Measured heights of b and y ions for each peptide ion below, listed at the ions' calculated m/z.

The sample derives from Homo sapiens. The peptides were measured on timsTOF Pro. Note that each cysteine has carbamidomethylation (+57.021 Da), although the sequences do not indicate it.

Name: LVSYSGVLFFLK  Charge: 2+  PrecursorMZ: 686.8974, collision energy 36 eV
> 554.334[87] y4
> 607.309[74] b6
> 706.377[73] b7
> 766.486[43] y6
> 823.508[52] y7
> 910.540[100] y8
> 1073.603[58] y9
> 1160.635[86] y10

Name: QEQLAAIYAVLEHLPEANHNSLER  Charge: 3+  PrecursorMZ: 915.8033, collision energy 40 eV
> 386.167[35] b3
> 499.251[46] b4
> 570.288[48] b5
> 583.781[23] y10^2+
> 640.323[80] y11^2+
> 641.325[39] b6
> 754.409[75] b7
> 773.374[20] y13^2+
> 790.428[32] b14^2+
> 829.916[57] y14^2+
> 869.422[5] y7
> 917.473[85] b8
> 996.500[37] y17^2+
> 1053.042[58] y18^2+
> 1069.502[55] y9
> 1088.561[100] y19^2+
> 1124.079[46] y20^2+
> 1165.082[42] b21^2+
> 1166.555[41] y10
> 1180.621[37] y21^2+
> 1244.651[19] y22^2+

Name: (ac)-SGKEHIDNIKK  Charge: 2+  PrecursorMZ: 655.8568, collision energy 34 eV
> 275.208[49] y2
> 388.292[58] y3
> 444.209[48] b4
> 502.335[22] y4
> 581.268[100] b5
> 617.362[50] y5
> 694.352[17] b6
> 730.446[83] y6
> 809.379[61] b7
> 867.505[53] y7
> 923.422[50] b8
> 1036.506[13] b9
> 1164.601[14] b10

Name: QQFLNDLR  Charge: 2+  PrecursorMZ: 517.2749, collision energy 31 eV
> 288.203[29] y2
> 403.230[38] y3
> 517.273[72] y4
> 517.277[50] b4
> 630.357[100] y5
> 777.425[92] y6
> 905.484[56] y7

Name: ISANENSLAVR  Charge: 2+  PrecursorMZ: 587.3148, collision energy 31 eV
> 272.160[59] b3
> 274.187[39] y2
> 345.224[5] y3
> 386.203[34] b4
> 458.309[53] y4
> 515.246[35] b5
> 545.341[47] y5
> 659.383[81] y6
> 788.426[69] y7
> 902.469[100] y8
> 973.506[83] y9
> 999.511[38] b10
> 1060.538[48] y10

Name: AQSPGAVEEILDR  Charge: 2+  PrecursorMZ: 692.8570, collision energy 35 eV
> 200.103[79] b2
> 287.135[63] b3
> 403.230[45] y3
> 611.315[41] b7
> 645.357[46] y5
> 774.399[35] y6
> 873.468[83] y7
> 944.505[33] y8
> 1001.526[73] y9
> 1098.579[100] y10
> 1185.611[35] y11

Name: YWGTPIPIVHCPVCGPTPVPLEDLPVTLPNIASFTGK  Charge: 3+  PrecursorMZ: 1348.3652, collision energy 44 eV
> 508.219[57] b4
> 539.282[50] y5
> 934.499[41] y9
> 968.466[65] b17^2+
> 1027.561[50] b9
> 1047.583[9] y10
> 1066.526[46] b19^2+
> 1115.053[46] b20^2+
> 1148.631[91] y11
> 1344.752[74] y13
> 1350.172[100] b24^2+

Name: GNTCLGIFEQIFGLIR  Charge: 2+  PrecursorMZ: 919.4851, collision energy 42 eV
> 458.309[85] y4
> 716.340[100] b7
> 718.461[77] y6
> 975.562[53] y8
> 1235.715[44] y10
> 1292.736[76] y11

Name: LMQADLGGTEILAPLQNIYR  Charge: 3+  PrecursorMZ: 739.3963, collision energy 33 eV
> 786.381[73] b8
> 887.429[93] b9
> 903.505[100] y7
> 1087.626[52] y9
> 1544.843[25] y14

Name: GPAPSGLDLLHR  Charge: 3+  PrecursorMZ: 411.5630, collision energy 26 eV
> 312.178[65] y2
> 425.262[73] y3
> 504.285[82] y9^2+
> 538.346[70] y4
> 580.309[58] b7
> 653.373[80] y5
> 695.336[57] b8
> 766.457[39] y6
> 823.478[68] y7
> 910.510[100] y8
> 1007.563[32] y9

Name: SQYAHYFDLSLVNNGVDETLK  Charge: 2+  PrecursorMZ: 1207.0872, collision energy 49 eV
> 490.287[26] y4
> 587.257[41] b5
> 750.321[75] b6
> 875.447[77] y8
> 1012.416[100] b8
> 1088.558[48] y10
> 1424.684[66] b12

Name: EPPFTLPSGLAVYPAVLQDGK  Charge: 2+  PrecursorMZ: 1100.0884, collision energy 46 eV
> 447.220[34] y4
> 560.304[100] y5
> 572.271[23] b5
> 659.372[46] y6
> 685.356[51] b6
> 730.409[38] y7
> 782.408[25] b7
> 827.462[98] y8
> 869.440[47] b8
> 990.525[60] y9
> 1089.594[58] y10
> 1209.651[34] b12
> 1330.737[19] y13
> 1372.715[5] b13
> 1514.821[39] y15